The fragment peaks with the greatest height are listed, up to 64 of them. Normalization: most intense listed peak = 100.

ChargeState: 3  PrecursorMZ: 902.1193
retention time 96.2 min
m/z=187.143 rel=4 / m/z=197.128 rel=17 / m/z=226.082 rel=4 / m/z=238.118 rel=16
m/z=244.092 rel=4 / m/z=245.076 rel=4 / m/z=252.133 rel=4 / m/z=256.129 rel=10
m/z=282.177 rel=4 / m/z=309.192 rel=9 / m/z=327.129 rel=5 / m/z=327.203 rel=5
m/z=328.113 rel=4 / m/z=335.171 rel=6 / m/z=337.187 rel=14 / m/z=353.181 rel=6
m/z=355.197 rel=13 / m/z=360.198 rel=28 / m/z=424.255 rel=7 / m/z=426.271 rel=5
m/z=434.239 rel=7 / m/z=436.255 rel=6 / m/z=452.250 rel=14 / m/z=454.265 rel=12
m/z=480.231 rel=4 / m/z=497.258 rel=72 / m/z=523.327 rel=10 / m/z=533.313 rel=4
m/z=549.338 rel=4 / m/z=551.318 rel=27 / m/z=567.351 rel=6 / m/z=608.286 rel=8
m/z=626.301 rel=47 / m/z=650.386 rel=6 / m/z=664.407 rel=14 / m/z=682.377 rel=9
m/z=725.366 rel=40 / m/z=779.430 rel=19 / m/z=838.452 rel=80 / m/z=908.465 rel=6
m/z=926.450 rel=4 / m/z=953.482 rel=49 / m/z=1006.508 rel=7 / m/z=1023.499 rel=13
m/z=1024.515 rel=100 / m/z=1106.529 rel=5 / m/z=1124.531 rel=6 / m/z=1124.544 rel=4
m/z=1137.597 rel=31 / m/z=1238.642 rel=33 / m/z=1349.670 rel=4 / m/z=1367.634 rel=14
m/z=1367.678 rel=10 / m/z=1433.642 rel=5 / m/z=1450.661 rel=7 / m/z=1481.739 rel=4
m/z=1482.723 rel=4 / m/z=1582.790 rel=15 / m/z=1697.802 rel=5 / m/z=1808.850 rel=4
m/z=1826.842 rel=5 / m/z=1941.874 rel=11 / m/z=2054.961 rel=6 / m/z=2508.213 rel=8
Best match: VPPGTVVLDEDTNETIADLVEHGQR, probability 0.99
PTMs: none
Molecular formula: C115H186N32O43
Monoisotopic mass: 2703.3352 Da
Backbone bonds with an ion: 19 of 24
Measured neutral mass: 2703.336 Da
Residues the ladder does not order: V1-P2, P3-T5, G23-R25
Matched peaks:
b2+ 197.128
int. NE-H2O 226.082
int. PGT-H2O 238.118
int. NE 244.092
int. DE 245.076
int. PPG 252.133
int. PGT 256.129
int. PPGT 353.181
int. PGTV 355.197
y3+ 360.198
a5+ 424.255
b5-H2O+ 434.239
b5+ 452.250
int. PGTVV 454.265
y4-NH3+ 480.231
y4+ 497.258
b6+ 551.318
int. PGTVVL 567.351
y5-H2O+ 608.286
y5+ 626.301
b7+ 650.386
y6+ 725.366
y7+ 838.452
y8+ 953.482
y9-H2O+ 1006.508
y9+ 1024.515
y10+ 1137.597
y11+ 1238.642
y12-H2O+ 1349.670
y12+ 1367.678
y13+ 1481.739
y14+ 1582.790
y15+ 1697.802
y16-H2O+ 1808.850
y16+ 1826.842
y17+ 1941.874
y18+ 2054.961
y23+ 2508.213

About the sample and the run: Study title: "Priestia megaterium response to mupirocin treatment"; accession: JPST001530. Taxon: Priestia megaterium NBRC 15308 = ATCC 14581. Conditions of this sample: strain: NBRC 15308 (ATCC 14581). Proteins were cut into peptides with trypsin. Acquired on Q Exactive.